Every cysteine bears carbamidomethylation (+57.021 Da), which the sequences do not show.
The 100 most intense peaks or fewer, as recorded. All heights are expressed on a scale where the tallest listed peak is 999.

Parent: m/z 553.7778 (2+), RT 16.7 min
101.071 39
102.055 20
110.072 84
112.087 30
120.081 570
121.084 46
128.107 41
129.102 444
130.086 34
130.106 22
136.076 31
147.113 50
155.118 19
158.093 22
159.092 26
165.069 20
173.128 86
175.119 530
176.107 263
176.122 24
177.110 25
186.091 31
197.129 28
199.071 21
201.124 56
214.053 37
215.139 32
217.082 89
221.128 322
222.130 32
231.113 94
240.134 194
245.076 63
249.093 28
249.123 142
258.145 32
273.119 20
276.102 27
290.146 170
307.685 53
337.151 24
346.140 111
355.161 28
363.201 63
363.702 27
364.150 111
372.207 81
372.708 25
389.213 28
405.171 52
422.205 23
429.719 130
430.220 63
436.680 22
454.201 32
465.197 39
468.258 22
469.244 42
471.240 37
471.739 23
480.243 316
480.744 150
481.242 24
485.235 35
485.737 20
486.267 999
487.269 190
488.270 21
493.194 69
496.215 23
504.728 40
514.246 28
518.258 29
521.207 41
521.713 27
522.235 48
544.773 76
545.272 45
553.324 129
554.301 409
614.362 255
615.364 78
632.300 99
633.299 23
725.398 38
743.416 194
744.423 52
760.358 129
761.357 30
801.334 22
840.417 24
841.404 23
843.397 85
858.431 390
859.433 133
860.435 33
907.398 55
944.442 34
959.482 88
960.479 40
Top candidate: FTDEKPVDR (confidence 99%)
Modifications: none; Chemical formula: C48H75N13O17; Monoisotopic mass: 1105.5404 Da; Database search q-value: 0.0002; Protein: Intracellular hyaluronan-binding protein 4 (Habp4, Q9JKS5); Residues: 166-174; Protein's organism: Mus musculus; Neutral mass: 1105.541 Da; Residues whose order the peaks leave open: none
Assignments: 486.27 = y4; 120.08 = imm(F); 175.12 = y1; 858.43 = y7; 221.13 = a2; 480.24 = y8(2+); 614.36 = y5; 240.13 = int EK-18; 487.27 = y4 13C; 290.15 = y2; 480.74 = y8(2+) 13C; 249.12 = b2; 859.43 = y7 13C; 429.72 = y7(2+); 364.15 = b3; 346.14 = b3-18; 231.11 = b2-18; 217.08 = int TD; 959.48 = y8; 372.21 = y6(2+); 615.36 = y5 13C; 544.77 = precursor-18(2+); 493.19 = b4; 363.20 = y6-18(2+); 245.08 = int DE; 430.22 = y7(2+) 13C; 307.69 = y5(2+); 121.08 = imm(F) 13C; 545.27 = precursor-18(2+) 13C; 469.24 = y4-17; 960.48 = y8 13C; 465.20 = a4; 725.40 = y6-18; 471.24 = y8-18(2+); 860.44 = y7 13C2; 222.13 = a2 13C; 258.15 = int EK; 112.09 = imm(R-17); 389.21 = y3; 197.13 = int PV; 363.70 = y6-18(2+) 13C; 372.71 = y6(2+) 13C; 840.42 = y7-18; 176.12 = y1 13C; 481.24 = y8(2+) 13C2; 471.74 = y8-18(2+) 13C; 841.40 = y7-17; 158.09 = y1-17; 468.26 = y4-18; 488.27 = y4 13C2; 199.07 = int TD-18; 273.12 = y2-17; 102.06 = imm(E)

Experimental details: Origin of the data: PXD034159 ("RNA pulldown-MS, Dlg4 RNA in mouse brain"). The sample was obtained from Mus musculus. Sample details: material: brain lysate; extract: RNA pulldown eluate (biotin elution). Enzymatic digestion was performed using trypsin. Data were collected on Q Exactive HF.